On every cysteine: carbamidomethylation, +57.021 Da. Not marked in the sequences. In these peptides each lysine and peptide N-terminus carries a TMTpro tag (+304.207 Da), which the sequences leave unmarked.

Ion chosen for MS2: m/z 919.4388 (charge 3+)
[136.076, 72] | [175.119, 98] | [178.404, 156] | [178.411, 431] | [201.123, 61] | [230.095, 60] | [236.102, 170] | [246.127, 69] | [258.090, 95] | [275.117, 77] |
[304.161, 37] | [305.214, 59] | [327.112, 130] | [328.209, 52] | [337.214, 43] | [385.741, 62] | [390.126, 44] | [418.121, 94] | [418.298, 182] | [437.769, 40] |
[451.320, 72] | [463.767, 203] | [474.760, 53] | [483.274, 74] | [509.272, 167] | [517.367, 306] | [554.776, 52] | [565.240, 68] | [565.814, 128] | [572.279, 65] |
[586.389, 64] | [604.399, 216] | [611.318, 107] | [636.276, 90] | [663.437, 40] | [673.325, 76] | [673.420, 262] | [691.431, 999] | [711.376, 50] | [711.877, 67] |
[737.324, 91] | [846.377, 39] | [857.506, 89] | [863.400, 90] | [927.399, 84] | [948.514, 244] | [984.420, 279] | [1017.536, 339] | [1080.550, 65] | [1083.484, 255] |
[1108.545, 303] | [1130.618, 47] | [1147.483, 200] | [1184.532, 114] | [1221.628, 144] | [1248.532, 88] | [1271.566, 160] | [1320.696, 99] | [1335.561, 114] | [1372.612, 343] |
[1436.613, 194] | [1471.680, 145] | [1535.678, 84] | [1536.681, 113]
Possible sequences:
#1 LVSSPCCIVTSTYGW(+3.99)TANM(+15.99)ER	90%
Modifications: oxidation to kynurenine on W15 and oxidation on M19
Formula: C110[13C]7H187N29[15N]2O39S3
Monoisotopic mass: 2755.2940 Da
Mass error: +0.2 ppm
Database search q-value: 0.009
Source protein: Heat shock protein HSP 90-beta (HSP90AB1, P08238)
Position in protein: 584-604
Protein's organism: Homo sapiens
Peak assignments: {"b4": 691.431, "y12-CH4SO": 1372.612, "b2": 517.367, "b7": 1108.545, "y8": 984.420, "b4-H2O": 673.420, "y9-CH4SO": 1083.484, "b6": 948.514, "b3": 604.399, "y9": 1147.483, "y12": 1436.613, "b1": 418.298, "y11-CH4SO": 1271.566, "y13-CH4SO": 1471.680, "b8": 1221.628, "y11": 1335.561, "y10-CH4SO": 1184.532, "y13 M+1": 1536.681, "b9": 1320.696, "y1": 175.119, "PC internal": 258.090, "PCC internal": 418.121, "y6": 737.324, "y7-CH4SO": 863.400, "y5": 636.276, "y10": 1248.532, "y13": 1535.678, "y7": 927.399, "y6-CH4SO": 673.325, "immonium Y": 136.076, "y4": 565.240, "a7": 1080.550, "y5-CH4SO": 572.279, "b3-H2O": 586.389, "VT internal": 201.123, "PC-CO internal": 230.095, "tag ion": 305.214, "a4": 663.437, "y2": 304.161}

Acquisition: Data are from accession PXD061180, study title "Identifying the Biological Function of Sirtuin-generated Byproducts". The analysed material came from Homo sapiens. Sample conditions: strain: HCT116; material: cell lysate; extract: soluble fraction after 48-58 °C heat gradient; multiplexed treatments: water control, O-acetyl-ADP-ribose, ADP-ribose, nicotinamide, NAD, AMP (1 mM each). Proteins were digested with trypsin. Note that the data were acquired on Orbitrap Fusion Lumos with HCD fragmentation.